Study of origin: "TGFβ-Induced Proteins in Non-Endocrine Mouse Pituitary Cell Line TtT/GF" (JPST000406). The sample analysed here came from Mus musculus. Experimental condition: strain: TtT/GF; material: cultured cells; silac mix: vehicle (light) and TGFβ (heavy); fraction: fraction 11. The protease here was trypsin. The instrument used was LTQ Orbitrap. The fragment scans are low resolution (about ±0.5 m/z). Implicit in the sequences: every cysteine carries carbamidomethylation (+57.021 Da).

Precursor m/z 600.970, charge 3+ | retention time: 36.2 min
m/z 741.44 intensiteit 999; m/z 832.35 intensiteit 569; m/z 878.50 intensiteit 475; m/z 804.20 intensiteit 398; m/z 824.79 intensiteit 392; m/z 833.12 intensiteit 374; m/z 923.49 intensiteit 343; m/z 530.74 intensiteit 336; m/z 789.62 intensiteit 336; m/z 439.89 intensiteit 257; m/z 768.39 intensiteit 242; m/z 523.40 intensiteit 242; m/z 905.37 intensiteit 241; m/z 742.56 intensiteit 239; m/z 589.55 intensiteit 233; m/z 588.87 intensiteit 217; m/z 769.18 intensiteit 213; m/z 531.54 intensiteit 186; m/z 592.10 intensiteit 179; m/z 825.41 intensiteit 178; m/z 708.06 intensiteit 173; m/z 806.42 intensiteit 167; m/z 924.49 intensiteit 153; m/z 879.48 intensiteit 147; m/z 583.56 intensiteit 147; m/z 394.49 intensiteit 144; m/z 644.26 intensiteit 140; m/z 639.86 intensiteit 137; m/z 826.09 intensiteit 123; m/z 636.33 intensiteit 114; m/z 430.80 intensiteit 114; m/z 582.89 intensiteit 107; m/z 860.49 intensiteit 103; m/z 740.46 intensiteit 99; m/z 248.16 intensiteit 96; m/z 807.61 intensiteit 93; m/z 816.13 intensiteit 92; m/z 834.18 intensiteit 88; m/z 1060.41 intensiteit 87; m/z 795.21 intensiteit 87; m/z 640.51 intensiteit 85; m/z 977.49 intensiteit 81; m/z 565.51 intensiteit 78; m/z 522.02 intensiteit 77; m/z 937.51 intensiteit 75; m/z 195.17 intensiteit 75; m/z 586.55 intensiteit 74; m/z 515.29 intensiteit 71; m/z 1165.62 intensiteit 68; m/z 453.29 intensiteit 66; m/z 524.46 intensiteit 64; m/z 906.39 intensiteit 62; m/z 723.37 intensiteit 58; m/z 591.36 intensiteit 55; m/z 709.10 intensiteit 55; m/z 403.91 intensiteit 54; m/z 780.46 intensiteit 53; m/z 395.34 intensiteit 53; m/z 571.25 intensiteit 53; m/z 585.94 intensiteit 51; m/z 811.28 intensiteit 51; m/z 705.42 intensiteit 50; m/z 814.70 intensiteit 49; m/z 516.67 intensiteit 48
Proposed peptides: {"HGAGAEISTVHPEQYAK[Label:13C(6)]": "99%"}
Modified residues: a heavy SILAC label on K17; Molecular formula: C72[13C]6H119N23O26; Matched intensity: 67%; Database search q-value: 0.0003; Protein: Phosphatidylinositol 5-phosphate 4-kinase type-2 gamma (Pip4k2c, Q91XU3); Location: 394-410; Neutral mass: 1799.888 Da; Residues whose order the peaks leave open: G4-E6, P12-E13
Fragment assignments: y(4) = 515.29; y(6) = 741.44; y(7) = 878.50; y(7)^2 = 439.89; y(8) = 977.49; y(10) = 1165.62; y(10)^2 = 583.56; y(11)^2 = 639.86; y(14)^2 = 768.39; y(15)^2 = 804.20; y(16)^2 = 832.35; b(2) = 195.17; b(6) = 523.40; b(7) = 636.33; b(8) = 723.37; b(10) = 923.49; b(11)^2 = 530.74; b(14)^2 = 708.06; b(15)^2 = 789.62; b(16)^2 = 824.79; y(7)-18 = 860.49; b(3)-18 = 248.16; b(8)-18 = 705.42; b(9)-18 = 806.42; b(9)-18^2 = 403.91; b(10)-18^2 = 453.29; b(11)-18^2 = 522.02; b(15)-18^2 = 780.46; b(16)-18^2 = 816.13; y(5) or b(13)^2 = 644.26; b(6) M+1 = 524.46; y(6) M+1 = 742.56; b(9)-18 M+1 = 807.61; y(7) M+1 = 879.48; b(10) M+1 = 924.49